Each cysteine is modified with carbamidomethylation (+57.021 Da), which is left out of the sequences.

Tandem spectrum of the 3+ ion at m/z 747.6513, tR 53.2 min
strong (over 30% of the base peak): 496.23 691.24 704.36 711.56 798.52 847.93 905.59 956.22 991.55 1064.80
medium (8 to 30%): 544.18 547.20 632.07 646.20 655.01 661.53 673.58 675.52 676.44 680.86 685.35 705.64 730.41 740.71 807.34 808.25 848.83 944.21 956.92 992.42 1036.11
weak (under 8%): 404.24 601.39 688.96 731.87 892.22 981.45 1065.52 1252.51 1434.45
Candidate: LGCTDVDECAEPGLSHCHAL 90%
PTMs: only the fixed ones
Molecular formula: C90H141N27O34S3
Theoretical neutral mass: 2239.9296 Da
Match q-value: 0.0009
Protein match: Uromodulin (UMOD, P07911)
Residues the ladder does not order: C9-E11, P12-L20
Ions assigned: a4 at 404.24, y9(2+) at 496.23, b5 at 547.20, b6 at 646.20, y12(2+) at 676.44, y18(3+) at 691.24, y13-H2O(2+) at 731.87, y13(2+) at 740.71, y14(2+) at 798.52, y15(2+) at 847.93, y16(2+) at 905.59, y17(2+) at 956.22, y9 at 991.55, y9 13C at 992.42, y18(2+) at 1036.11, y19(2+) at 1064.80

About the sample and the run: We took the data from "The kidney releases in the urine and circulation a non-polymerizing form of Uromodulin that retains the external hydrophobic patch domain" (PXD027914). This sample is of Homo sapiens origin. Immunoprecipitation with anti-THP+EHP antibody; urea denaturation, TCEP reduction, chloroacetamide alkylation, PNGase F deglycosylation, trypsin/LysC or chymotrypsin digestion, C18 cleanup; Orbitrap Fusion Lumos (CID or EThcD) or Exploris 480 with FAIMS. Conditions of this sample: method: Orbitrap Fusion Lumos, chymotrypsin digest, CID. Protease used: chymotrypsin. Fragmentation was done with CID. Expect fragment mass errors of up to 0.5 m/z.